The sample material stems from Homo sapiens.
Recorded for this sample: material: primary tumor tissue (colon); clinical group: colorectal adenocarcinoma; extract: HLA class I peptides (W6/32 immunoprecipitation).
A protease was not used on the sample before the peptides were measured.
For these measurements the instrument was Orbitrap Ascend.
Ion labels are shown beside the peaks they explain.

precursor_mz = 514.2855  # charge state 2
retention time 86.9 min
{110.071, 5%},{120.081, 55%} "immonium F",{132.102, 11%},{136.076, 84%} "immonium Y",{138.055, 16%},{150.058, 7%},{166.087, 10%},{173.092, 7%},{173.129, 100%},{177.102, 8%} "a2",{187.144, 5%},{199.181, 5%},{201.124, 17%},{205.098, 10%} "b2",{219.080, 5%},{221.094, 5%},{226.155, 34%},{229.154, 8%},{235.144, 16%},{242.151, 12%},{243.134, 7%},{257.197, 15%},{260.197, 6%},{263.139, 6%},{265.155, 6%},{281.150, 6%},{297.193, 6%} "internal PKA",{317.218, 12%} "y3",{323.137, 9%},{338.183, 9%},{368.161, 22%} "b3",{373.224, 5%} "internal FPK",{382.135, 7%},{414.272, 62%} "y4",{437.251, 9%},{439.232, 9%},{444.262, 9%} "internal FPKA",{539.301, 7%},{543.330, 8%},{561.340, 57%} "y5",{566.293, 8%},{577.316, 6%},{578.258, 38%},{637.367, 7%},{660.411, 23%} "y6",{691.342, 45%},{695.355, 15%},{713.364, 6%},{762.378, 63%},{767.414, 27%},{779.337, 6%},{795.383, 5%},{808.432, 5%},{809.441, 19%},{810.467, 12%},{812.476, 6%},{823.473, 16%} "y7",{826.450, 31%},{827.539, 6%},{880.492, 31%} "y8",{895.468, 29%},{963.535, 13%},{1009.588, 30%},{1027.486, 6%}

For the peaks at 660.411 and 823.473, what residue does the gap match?
Measured gap 163.062 versus residue mass 163.063: a match to tyrosine (Y).

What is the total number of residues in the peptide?
9 amino acid residues.

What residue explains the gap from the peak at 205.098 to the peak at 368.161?
The step is 163.063; tyrosine (Y) has residue mass 163.063 and matches it.

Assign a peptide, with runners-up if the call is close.
FGYVFPKAV
Assignment confidence: confident, 99%
Likely also present: HEDPVIAVF, charge 2, m/z 513.77; its peaks: y1 166.087, y2 265.155, b3 382.135, b5 578.258, b6 691.342, b7 762.378